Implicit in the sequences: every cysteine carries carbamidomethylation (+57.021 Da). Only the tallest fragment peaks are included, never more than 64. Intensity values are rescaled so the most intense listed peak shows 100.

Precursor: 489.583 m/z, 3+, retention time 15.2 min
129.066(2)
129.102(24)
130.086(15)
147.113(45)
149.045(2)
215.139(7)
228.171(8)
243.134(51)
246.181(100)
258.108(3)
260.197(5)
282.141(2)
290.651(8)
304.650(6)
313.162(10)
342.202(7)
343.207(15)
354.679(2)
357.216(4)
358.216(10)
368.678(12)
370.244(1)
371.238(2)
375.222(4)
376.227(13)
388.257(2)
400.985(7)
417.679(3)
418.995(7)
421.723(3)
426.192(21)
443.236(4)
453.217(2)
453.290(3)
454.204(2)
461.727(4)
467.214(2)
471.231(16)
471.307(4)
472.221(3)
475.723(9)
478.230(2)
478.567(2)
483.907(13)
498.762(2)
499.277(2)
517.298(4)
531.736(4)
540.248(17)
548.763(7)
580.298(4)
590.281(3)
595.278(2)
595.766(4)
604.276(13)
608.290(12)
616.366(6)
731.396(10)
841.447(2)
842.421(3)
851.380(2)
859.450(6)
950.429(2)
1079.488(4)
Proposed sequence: REGQHQDVEQLK
Reliability: 99%
Next best: -
PTMs: none
Calculated monoisotopic mass: 1465.7274 Da
Bond coverage: 8 of 11
Organism: Dicentrarchus labrax
Order taken from the database: R1-Q4
Ions assigned:
y(1)-H2O: 129.102
y(1)-NH3: 130.086
y(1): 147.113
internal-EQ: 258.108
y(2): 260.197
b(5)++: 304.650
b(6)++: 368.678
y(3)-H2O: 370.244
y(3): 388.257
b(7)-NH3++: 417.679
b(7)++: 426.192
a(4): 443.236
b(4)-H2O: 453.217
b(4)-NH3: 454.204
b(8)-NH3++: 467.214
b(4): 471.231
b(8)++: 475.723
prec-NH3+++: 483.907
y(8)++: 498.762
y(4): 517.298
b(9)-NH3++: 531.736
b(9)++: 540.248
a(5): 580.298
b(5)-H2O: 590.281
b(10)-H2O++: 595.278
b(10)-NH3++: 595.766
b(10)++: 604.276
b(5): 608.290
y(5): 616.366
y(6): 731.396
y(7)-H2O: 841.447
y(7)-NH3: 842.421
b(7): 851.380
y(7): 859.450
b(9): 1079.488

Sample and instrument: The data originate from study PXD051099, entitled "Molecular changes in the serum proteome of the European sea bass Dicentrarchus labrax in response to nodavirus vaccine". The sample derives from Dicentrarchus labrax. Experimental condition: material: blood serum. Proteolytic enzyme: trypsin. The data come from Orbitrap Exploris 480.